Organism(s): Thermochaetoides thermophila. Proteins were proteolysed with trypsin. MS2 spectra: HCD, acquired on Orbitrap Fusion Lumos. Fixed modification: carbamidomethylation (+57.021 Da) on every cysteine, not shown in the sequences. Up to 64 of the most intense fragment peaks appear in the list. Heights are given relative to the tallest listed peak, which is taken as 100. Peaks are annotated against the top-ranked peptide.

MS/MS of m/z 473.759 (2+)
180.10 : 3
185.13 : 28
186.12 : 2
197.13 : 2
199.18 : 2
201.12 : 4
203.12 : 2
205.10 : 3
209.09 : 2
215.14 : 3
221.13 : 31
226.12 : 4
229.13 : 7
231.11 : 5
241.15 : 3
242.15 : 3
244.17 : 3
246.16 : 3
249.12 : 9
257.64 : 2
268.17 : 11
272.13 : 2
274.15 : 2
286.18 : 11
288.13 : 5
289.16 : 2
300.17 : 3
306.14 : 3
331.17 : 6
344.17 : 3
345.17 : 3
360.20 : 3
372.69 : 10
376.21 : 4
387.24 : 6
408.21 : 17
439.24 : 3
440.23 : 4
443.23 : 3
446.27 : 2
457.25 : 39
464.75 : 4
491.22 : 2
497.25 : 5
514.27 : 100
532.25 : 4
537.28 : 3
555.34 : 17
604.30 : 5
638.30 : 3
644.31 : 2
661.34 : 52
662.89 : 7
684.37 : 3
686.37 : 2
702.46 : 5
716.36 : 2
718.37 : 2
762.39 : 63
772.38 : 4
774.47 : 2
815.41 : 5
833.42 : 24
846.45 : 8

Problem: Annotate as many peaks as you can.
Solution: 185.13 (b2), 205.10 (int(FG)), 221.13 (int(TF-CO)), 226.12 (int(GPA)), 229.13 (y4++), 231.11 (int(TF-H2O)), 249.12 (int(TF)), 257.64 (y5++), 268.17 (b3-H2O), 272.13 (y2-NH3), 286.18 (b3), 288.13 (int(TFG-H2O)), 289.16 (y2), 306.14 (int(TFG)), 331.17 (y6++), 360.20 (y3), 372.69 (y7-H2O++), 408.21 (y8-H2O++), 439.24 (y4-H2O), 440.23 (y4-NH3), 457.25 (y4), 464.75 (prec-H2O++), 497.25 (y5-NH3), 514.27 (y5), 644.31 (y6-NH3), 661.34 (y6), 762.39 (y7), 815.41 (y8-H2O), 833.42 (y8)

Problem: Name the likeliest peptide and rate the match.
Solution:
#1 LATFGPANR | high, 99%